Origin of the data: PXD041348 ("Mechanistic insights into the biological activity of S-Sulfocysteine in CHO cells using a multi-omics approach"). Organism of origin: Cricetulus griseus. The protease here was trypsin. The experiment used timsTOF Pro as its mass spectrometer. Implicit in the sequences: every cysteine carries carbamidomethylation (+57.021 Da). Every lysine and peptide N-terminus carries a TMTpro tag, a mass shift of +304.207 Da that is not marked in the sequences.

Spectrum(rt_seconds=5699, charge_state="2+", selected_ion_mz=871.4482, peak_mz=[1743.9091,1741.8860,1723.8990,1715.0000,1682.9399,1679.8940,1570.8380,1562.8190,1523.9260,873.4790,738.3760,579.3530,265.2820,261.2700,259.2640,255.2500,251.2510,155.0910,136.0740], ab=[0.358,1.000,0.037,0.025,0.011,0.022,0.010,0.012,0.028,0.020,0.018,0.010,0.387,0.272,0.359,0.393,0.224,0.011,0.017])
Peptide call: NSTMGYMMAK
Reliability: 60%
Assignments: immonium Y at 136.07, a3 at 579.35, b4 at 738.38, p at 1741.89